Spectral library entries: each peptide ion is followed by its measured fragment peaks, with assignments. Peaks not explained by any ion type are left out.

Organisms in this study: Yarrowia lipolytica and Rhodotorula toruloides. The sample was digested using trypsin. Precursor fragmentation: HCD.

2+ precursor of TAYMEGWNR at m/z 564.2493
mz:955.407 int:999 [y7]; mz:792.344 int:822 [y6]; mz:661.304 int:800 [y5]; mz:136.074 int:675 [imm. Y]; mz:145.096 int:513 [a2]; mz:532.261 int:478 [y4]; mz:173.091 int:317 [b2]; mz:336.154 int:273 [b3]; mz:267.115 int:213 [YM-CO internal]; mz:295.110 int:101 [YM internal];
mz:478.208 int:95 [y7^2]; mz:175.118 int:79 [y1]; mz:1026.445 int:64 [y8]; mz:289.161 int:54 [y2]; mz:643.292 int:50 [y5-H2O]; mz:475.236 int:44 [y3]; mz:938.389 int:33 [y7-NH3]; mz:424.154 int:31 [YME internal]; mz:388.160 int:27 [y6-NH3^2]
Match probability: 0.99

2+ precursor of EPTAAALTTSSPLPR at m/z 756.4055
mz:858.465 int:999 [y8]; mz:1042.586 int:918 [y10]; mz:971.549 int:783 [y9]; mz:452.213 int:525 [b5-H2O]; mz:1113.623 int:477 [y11]; mz:381.175 int:448 [b4-H2O]; mz:523.250 int:436 [b6-H2O]; mz:482.305 int:192 [y4]; mz:656.372 int:186 [y6]; mz:569.339 int:167 [y5];
mz:310.138 int:164 [b3-H2O]; mz:1184.654 int:143 [y12]; mz:541.260 int:124 [b6]; mz:1285.710 int:124 [y13]; mz:636.335 int:106 [b7-H2O]; mz:341.182 int:86 [PTAA internal]
Match probability: 0.99

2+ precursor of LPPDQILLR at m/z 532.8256
mz:476.283 int:999 [y8^2]; mz:854.507 int:723 [y7]; mz:183.148 int:176 [a2]; mz:211.143 int:114 [b2]; mz:427.757 int:102 [y7^2]; mz:642.428 int:47 [y5]; mz:951.557 int:32 [y8]; mz:757.455 int:32 [y6]; mz:175.117 int:15 [y1]; mz:288.201 int:11 [y2]
Match probability: 0.99

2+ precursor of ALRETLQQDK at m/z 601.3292
mz:812.461 int:999 [b7]; mz:1055.549 int:929 [b9]; mz:684.405 int:639 [b6]; mz:592.817 int:634 [precursor-NH3^2]; mz:940.522 int:514 [b8]; mz:262.139 int:436 [y2]; mz:147.112 int:416 [y1]; mz:129.101 int:304 [y1-H2O]; mz:373.171 int:269 [y3-NH3]; mz:592.324 int:262 [precursor-H2O^2];
mz:244.092 int:228 [QD internal]; mz:571.319 int:225 [b5]; mz:130.085 int:176 [y1-NH3]; mz:390.198 int:160 [y3]; mz:912.529 int:156 [a8]; mz:784.465 int:156 [a7]; mz:656.412 int:153 [a6]; mz:372.187 int:147 [y3-H2O]; mz:861.428 int:143 [y7]; mz:157.132 int:129 [a2];
mz:518.256 int:107 [y4]; mz:341.229 int:105 [b3]; mz:406.734 int:80 [b7^2]; mz:1000.507 int:73 [y8-NH3]
Match probability: 0.99